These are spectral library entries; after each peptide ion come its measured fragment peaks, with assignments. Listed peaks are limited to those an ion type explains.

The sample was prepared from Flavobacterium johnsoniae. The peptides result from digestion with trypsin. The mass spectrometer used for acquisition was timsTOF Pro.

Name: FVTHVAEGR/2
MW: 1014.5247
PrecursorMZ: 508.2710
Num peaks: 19
247.145 5 b2
334.672 16 y6 2+
338.182 13 VTH internal
344.159 3 y3-NH3
432.218 27 y4
434.731 7 y8 2+
485.247 10 b4
499.269 5 parent-H2O 2+
513.271 2 y5-H2O
514.269 4 y5-NH3
531.288 59 y5
556.323 3 a5
584.309 5 b5
668.346 41 y6
752.378 3 y7-NH3
769.399 100 y7
784.402 8 b7
868.459 6 y8
1015.529 74 parent
Match confidence: near certain, 99%

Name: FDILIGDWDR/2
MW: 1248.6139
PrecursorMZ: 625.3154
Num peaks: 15
235.107 6 a2
263.102 15 b2
316.127 4 y5-NH3 2+
348.186 3 a3
376.181 6 b3
461.273 5 a4
476.225 8 y3
489.274 23 b4
602.352 7 b5
648.273 100 y5
659.380 2 b6
761.355 87 y6
874.443 35 y7
987.517 13 y8
1102.557 3 y9
Match confidence: near certain, 99%